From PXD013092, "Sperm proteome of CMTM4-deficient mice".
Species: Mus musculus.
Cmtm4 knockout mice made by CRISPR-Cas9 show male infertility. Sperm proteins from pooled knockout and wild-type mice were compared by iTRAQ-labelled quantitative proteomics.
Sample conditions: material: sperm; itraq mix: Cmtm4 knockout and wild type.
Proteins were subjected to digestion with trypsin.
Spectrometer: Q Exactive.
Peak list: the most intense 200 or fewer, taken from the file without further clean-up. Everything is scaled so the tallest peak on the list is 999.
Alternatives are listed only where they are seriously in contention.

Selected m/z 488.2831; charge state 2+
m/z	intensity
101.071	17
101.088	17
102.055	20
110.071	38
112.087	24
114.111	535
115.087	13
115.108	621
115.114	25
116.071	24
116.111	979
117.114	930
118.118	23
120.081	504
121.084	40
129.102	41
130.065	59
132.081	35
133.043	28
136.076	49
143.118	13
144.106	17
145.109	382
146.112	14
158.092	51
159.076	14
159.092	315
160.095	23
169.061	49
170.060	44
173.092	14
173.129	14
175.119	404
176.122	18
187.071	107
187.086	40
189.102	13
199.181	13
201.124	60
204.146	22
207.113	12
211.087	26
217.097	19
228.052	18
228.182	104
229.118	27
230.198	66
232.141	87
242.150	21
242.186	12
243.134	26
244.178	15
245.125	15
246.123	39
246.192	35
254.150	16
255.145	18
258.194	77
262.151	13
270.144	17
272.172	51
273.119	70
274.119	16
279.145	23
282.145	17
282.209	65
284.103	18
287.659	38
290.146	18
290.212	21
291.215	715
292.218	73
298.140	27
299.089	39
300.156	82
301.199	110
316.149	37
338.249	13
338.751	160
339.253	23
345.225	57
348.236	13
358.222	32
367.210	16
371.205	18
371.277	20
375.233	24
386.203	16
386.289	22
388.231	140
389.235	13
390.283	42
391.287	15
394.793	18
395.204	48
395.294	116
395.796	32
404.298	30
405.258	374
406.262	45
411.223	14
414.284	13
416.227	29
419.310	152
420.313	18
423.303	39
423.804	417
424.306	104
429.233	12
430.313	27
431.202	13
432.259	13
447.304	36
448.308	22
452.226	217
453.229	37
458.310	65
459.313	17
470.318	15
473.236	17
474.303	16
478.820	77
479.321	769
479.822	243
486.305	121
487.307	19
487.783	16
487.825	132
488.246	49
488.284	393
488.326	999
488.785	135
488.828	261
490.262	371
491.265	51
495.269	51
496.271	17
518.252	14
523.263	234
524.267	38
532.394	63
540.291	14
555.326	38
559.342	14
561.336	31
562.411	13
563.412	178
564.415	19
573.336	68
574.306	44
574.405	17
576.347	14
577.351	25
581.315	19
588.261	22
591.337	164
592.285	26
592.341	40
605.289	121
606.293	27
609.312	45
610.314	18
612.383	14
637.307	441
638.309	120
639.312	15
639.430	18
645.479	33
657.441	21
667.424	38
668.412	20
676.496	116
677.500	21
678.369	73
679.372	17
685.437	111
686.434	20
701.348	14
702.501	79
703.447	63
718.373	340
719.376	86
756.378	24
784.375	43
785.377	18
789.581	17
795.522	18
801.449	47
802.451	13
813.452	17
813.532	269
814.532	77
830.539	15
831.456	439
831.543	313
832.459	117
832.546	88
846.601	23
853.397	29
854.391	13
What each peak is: 175.119 y1; 290.146 y2; 490.262 y4; 605.289 y5; 718.373 y6; 258.194 b1; 371.277 b2; 486.305 b3; 573.336 b4; 801.449 b6; 158.092 y1-NH3; 273.119 y2-NH3; 386.203 y3-NH3; 473.236 y4-NH3; 588.261 y5-NH3; 701.348 y6-NH3; 555.326 b4-H2O; 668.412 b5-H2O; 230.198 a1; 458.310 a3; 488.284 precursor^2; 112.087 immonium R-NH3; 145.109 tag ion; 114.111 reporter; 115.108 reporter; 115.114 reporter; 116.111 reporter; 117.114 reporter; 118.118 reporter+i; 146.112 tag ion+i; 176.122 y1+i; 459.313 a3+i; 487.307 b3+i; 488.785 precursor^2+i; 491.265 y4+i; 606.293 y5+i; 719.376 y6+i; 802.451 b6+i
Possible sequences: {"[iTRAQ4plex]-ILDSLDR": "90%"}
Molecular formula: C39[13C]3H74N11[15N]O14
Monoisotopic mass: 974.5518 Da
Error: -0.2 ppm
Intensity explained: 34%
Bonds covered: 6 of 6
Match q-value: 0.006
Residues whose order the peaks leave open: none